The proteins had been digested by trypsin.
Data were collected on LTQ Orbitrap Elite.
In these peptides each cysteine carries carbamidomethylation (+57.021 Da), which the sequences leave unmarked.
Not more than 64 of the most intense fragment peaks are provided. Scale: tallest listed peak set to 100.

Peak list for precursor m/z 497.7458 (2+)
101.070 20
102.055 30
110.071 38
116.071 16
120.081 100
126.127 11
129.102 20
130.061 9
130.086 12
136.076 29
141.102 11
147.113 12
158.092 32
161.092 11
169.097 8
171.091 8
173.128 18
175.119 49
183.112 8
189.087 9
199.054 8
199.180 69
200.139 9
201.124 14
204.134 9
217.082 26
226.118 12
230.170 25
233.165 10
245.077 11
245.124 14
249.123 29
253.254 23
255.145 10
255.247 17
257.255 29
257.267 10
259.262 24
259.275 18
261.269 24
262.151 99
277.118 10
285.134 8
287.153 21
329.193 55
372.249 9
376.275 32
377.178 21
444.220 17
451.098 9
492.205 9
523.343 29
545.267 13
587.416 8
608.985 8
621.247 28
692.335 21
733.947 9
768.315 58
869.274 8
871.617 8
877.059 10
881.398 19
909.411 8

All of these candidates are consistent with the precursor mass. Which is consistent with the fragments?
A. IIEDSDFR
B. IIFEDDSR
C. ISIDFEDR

B.

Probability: 99%
Assignments:
| m/z | ion |
|---|---|
| 102.06 | imm. E |
| 120.08 | imm. F |
| 158.09 | y1-17 |
| 175.12 | y1 |
| 199.18 | a2 |
| 245.12 | y2-17 |
| 262.15 | y2 |
| 377.18 | y3 |
| 492.21 | y4 |
| 621.25 | y5 |
| 768.32 | y6 |
| 881.40 | y7 |